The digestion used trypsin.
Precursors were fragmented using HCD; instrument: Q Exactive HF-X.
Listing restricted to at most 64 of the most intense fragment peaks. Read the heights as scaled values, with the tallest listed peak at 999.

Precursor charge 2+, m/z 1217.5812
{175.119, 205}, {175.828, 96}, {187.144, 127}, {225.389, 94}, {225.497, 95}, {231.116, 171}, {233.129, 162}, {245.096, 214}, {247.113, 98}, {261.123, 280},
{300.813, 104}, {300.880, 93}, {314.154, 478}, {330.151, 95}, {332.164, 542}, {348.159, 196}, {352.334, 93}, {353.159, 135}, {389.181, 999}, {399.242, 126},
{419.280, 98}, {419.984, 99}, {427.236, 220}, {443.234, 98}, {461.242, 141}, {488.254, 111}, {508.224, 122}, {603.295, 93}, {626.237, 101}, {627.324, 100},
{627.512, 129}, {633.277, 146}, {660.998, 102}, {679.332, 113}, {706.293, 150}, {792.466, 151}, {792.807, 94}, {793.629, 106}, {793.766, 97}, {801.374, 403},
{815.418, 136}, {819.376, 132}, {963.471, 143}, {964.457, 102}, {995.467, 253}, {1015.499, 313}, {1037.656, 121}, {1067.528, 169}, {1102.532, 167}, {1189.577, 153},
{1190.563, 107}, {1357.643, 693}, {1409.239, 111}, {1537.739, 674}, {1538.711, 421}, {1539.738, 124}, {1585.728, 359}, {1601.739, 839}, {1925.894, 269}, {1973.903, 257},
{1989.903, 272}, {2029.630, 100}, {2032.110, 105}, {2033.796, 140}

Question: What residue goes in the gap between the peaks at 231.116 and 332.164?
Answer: Difference 101.048, in line with threonine (T) (residue mass 101.048).

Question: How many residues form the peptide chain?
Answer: 23 residues long.

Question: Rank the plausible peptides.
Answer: VMTIPYQPM[Oxidation]PASSPVICAGGQDR, near certain, 99%

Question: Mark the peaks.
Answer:
175.12: y1
231.12: b2
233.13: int PY-CO
245.10: int PM[Oxidation]
261.12: int PY
314.15: b3-H2O
332.16: b3
389.18: int PYQ
427.24: b4-H2O
443.23: int MTIP
679.33: y14 2+
706.29: y7
801.37: y16 2+
815.42: b7-H2O
819.38: y8
995.47: y19 2+
1015.50: y10
1102.53: y11
1357.64: y14
1537.74: y16-CH4SO
1601.74: y16
1989.90: y19